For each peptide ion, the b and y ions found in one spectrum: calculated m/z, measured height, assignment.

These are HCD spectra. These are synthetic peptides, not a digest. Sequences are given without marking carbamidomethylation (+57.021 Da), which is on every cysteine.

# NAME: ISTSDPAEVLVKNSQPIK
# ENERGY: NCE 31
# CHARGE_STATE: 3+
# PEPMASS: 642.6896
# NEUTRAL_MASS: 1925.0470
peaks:
147.113 / 11 y1
201.123 / 33 b2
260.197 / 2 y2
357.250 / 32 y3
407.743 / 1 y7++
457.277 / 2 y8++
485.308 / 2 y4
504.230 / 3 b5
513.819 / 2 y9++
563.353 / 4 y10++
572.340 / 3 y5
627.874 / 5 y11++
663.393 / 5 y12++
686.383 / 16 y6
711.919 / 100 y13++
769.433 / 21 y14++
812.949 / 24 y15++
814.478 / 20 y7
863.473 / 36 y16++
900.431 / 3 b9
906.989 / 45 y17++
913.547 / 15 y8
1026.631 / 18 y9
1125.699 / 10 y10
1254.742 / 5 y11
1325.779 / 3 y12
1422.832 / 4 y13

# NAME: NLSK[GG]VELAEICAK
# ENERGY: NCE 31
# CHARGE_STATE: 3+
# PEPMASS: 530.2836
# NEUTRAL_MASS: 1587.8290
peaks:
147.113 / 12 y1
218.150 / 11 y2
228.134 / 35 b2
315.166 / 5 b3
346.176 / 5 y6++
378.181 / 41 y3
393.211 / 3 b6++
402.718 / 5 y7++
491.265 / 52 y4
557.304 / 3 b4
620.307 / 77 y5
637.842 / 7 y10++
656.373 / 5 b5
681.358 / 37 y11++
686.350 / 1 b11++
691.344 / 100 y6
737.900 / 5 y12++
785.415 / 15 b6
804.428 / 51 y7
898.499 / 4 b7
933.471 / 35 y8
1032.539 / 32 y9

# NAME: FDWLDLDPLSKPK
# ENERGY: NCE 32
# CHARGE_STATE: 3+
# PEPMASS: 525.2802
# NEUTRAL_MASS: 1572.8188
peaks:
147.113 / 2 y1
244.166 / 30 y2
263.103 / 26 b2
335.218 / 81 y6++
372.261 / 8 y3
392.732 / 8 y7++
449.182 / 30 b3
449.274 / 4 y8++
459.293 / 40 y4
506.787 / 12 y9++
562.266 / 8 b4
563.329 / 19 y10++
572.377 / 24 y5
656.369 / 21 y11++
669.429 / 100 y6
677.293 / 21 b5
713.882 / 17 y12++
784.456 / 20 y7
790.377 / 4 b6
897.540 / 9 y8
905.404 / 5 b7
1012.567 / 24 y9
1125.651 / 9 y10

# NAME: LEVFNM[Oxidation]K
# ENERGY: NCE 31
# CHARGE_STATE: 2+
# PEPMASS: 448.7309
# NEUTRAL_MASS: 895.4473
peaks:
147.113 / 44 y1
243.134 / 100 b2
294.148 / 25 y2
342.202 / 3 b3
408.191 / 31 y3
555.260 / 50 y4
654.328 / 66 y5
783.371 / 28 y6

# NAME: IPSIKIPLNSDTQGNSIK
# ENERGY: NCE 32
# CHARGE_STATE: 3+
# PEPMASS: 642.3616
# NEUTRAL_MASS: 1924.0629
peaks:
147.113 / 19 y1
211.144 / 33 b2
260.197 / 8 y2
270.181 / 7 b5++
298.176 / 24 b3
323.680 / 2 y6++
347.229 / 10 y3
374.203 / 7 y7++
375.250 / 22 b7++
411.260 / 4 b4
431.717 / 1 y8++
431.792 / 2 b8++
461.272 / 6 y4
475.233 / 2 y9++
518.293 / 51 y5
532.254 / 2 y10++
539.355 / 68 b5
589.843 / 3 b11++
637.323 / 23 y12++
646.352 / 27 y6
652.439 / 16 b6
693.865 / 7 y13++
747.400 / 57 y7
757.912 / 16 y14++
814.454 / 9 y15++
833.444 / 2 b16++
857.970 / 25 y16++
862.427 / 33 y8
862.576 / 3 b8
906.497 / 24 y17++
949.458 / 47 y9
976.619 / 2 b9
1063.501 / 38 y10
1176.585 / 6 y11
1273.638 / 100 y12
1386.722 / 10 y13
1514.817 / 2 y14

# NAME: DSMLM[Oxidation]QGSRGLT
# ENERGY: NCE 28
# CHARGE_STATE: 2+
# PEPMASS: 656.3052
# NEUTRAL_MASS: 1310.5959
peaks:
120.066 / 13 y1
203.066 / 14 b2
233.150 / 5 y2
290.171 / 2 y3
334.107 / 59 b3
359.696 / 2 y7++
433.213 / 21 y8++
446.272 / 12 y4
447.191 / 40 b4
489.755 / 30 y9++
511.723 / 13 b9++
533.304 / 17 y5
540.234 / 52 b10++
555.276 / 19 y10++
590.326 / 78 y6
594.226 / 21 b5
596.776 / 9 b11++
598.792 / 3 y11++
718.384 / 92 y7
722.285 / 6 b6
779.306 / 3 b7
865.420 / 100 y8
978.504 / 39 y9
1022.439 / 11 b9
1079.461 / 31 b10
1109.544 / 5 y10
1192.545 / 7 b11

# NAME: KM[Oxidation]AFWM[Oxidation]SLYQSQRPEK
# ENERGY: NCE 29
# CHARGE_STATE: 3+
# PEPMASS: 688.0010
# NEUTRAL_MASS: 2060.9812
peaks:
147.113 / 27 y1
276.138 / 5 b2
340.665 / 5 b5++
347.175 / 4 b3
372.704 / 7 y6++
373.208 / 27 y3
414.183 / 21 b6++
436.733 / 11 y7++
457.699 / 18 b7++
494.243 / 11 b4
514.241 / 3 b8++
518.265 / 33 y8++
529.309 / 14 y4
574.807 / 11 y9++
595.772 / 18 b9++
618.323 / 10 y10++
657.368 / 20 y5
680.323 / 25 b5
691.840 / 9 y11++
744.400 / 85 y6
784.880 / 18 y12++
827.358 / 11 b6
845.397 / 5 b13++
858.414 / 14 y13++
872.458 / 85 y7
893.924 / 42 b14++
914.390 / 35 b7
958.445 / 7 b15++
967.450 / 30 y15++
1027.474 / 24 b8
1035.522 / 100 y8
1148.606 / 14 y9
1190.537 / 28 b9
1235.638 / 22 y10
1382.673 / 3 y11

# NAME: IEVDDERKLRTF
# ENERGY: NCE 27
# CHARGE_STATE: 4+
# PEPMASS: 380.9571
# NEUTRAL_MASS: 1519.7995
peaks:
166.086 / 3 y1
243.134 / 7 b2
267.134 / 1 y2
274.177 / 1 y6+++
317.191 / 7 y7+++
355.533 / 5 y8+++
393.875 / 6 y9+++
410.761 / 10 y6++
423.235 / 3 y3
426.898 / 8 y10+++
475.283 / 37 y7++
532.796 / 26 y8++
536.319 / 3 y4
590.309 / 100 y9++
639.844 / 10 y10++
664.414 / 1 y5

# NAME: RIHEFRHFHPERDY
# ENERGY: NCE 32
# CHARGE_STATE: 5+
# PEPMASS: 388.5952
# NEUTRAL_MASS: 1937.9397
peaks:
182.081 / 23 y1
204.129 / 16 b3++
268.651 / 7 b4++
270.192 / 32 b2
280.493 / 2 b6+++
297.108 / 4 y2
326.179 / 9 b7+++
340.156 / 100 y5++
342.185 / 3 b5++
375.202 / 1 b8+++
407.251 / 18 b3
408.685 / 3 y6++
420.235 / 55 b6++
420.888 / 5 b9+++
453.209 / 28 y3
468.558 / 6 y10+++
488.765 / 56 b7++
511.573 / 3 y11+++
536.294 / 15 b4
550.749 / 3 y8++
557.259 / 2 y12+++
562.299 / 33 b8++
582.252 / 81 y4
630.828 / 6 b9++
679.305 / 62 y5
683.362 / 3 b5
702.334 / 2 y10++
766.855 / 1 y11++
816.363 / 2 y6
839.464 / 8 b6